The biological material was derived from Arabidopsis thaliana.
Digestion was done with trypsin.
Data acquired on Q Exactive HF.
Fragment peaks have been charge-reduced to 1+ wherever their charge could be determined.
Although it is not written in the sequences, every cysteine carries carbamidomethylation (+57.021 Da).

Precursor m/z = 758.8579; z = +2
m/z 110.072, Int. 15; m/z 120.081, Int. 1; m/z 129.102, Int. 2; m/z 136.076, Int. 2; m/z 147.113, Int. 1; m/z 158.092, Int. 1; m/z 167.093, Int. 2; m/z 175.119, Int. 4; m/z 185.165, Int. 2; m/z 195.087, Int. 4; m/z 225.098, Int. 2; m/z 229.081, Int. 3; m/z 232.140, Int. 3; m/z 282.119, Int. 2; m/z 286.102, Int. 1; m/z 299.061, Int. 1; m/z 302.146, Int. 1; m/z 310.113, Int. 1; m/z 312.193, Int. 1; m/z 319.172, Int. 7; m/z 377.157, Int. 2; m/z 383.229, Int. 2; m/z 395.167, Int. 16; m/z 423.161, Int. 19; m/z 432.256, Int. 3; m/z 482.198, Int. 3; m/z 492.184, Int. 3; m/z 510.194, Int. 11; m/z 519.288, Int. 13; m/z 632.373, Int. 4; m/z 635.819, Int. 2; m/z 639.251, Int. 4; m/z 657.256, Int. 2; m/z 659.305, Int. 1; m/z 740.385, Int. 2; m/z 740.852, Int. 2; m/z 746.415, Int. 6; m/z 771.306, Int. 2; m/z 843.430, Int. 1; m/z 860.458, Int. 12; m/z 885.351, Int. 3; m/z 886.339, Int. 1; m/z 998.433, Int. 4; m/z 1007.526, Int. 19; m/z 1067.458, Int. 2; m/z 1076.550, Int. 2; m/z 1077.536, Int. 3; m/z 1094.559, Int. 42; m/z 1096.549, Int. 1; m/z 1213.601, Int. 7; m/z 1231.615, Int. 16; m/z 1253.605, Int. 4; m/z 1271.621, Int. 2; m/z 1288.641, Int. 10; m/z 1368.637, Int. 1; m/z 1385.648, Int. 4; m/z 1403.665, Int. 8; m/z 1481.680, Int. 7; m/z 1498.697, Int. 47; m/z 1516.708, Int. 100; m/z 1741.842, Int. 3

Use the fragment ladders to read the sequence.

A precursor at m/z 758.8579 with charge 2+ means a neutral mass of 1515.701 Da.

y series (read from the C-terminus; start 19.018, water plus a proton):
y1 175.119: +156.101 = R
y2 232.140: +57.021 = G
y3 319.172: +87.032 = S
y4 432.256: +113.084 = L/I
y5 519.288: +87.032 = S
y6 632.373: +113.085 = L/I
y7 746.415: +114.042 = N
y8 860.458: +114.043 = N
y9 1007.526: +147.068 = F
y10 1094.559: +87.033 = S
y11 1231.615: +137.056 = H
y12 1288.641: +57.026 = G
y13 1403.665: +115.024 = D
From: last y ion; to: whole peptide (MH+); difference: 113.04 = A with the terminal +42.01

Series: b; read from: N-terminus; start: a proton (1.007):
b2 229.081: +228.074 = maybe M + P, or N + N; order not shown
b3 286.102: +57.021 = G
b4 423.161: +137.059 = H
b5 510.194: +87.033 = S
b7 771.306: +261.112 = maybe F + N; order not shown
b8 885.351: +114.045 = N
b9 998.433: +113.082 = L/I

[+42.0106]-ADGHSFNNISLSGR matches; calculated mass 1515.707 Da. The ladders do not distinguish L from I.

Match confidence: 0.99
What each peak is: 175.119 y1, 232.140 y2, 319.172 y3, 432.256 y4, 519.288 y5, 632.373 y6, 746.415 y7, 860.458 y8, 1007.526 y9, 1094.559 y10, 1231.615 y11, 1288.641 y12, 1403.665 y13, 229.081 b2, 286.102 b3, 423.161 b4, 510.194 b5, 771.306 b7, 885.351 b8, 998.433 b9, 158.092 y1-NH3, 302.146 y3-NH3, 843.430 y8-NH3, 1076.550 y10-H2O, 1077.536 y10-NH3, 1213.601 y11-H2O, 1271.621 y12-NH3, 635.819 y12-H2O 2+, 1385.648 y13-H2O, 492.184 b5-H2O, 639.251 b6-H2O, 1067.458 b10-H2O, 395.167 a4, 482.198 a5, 1516.708 precursor, 167.093 internal-GH-CO, 195.087 internal-GH, 225.098 internal-HS, 282.119 internal-GHS, 310.113 internal-DGH, 110.072 imm H, 120.081 imm F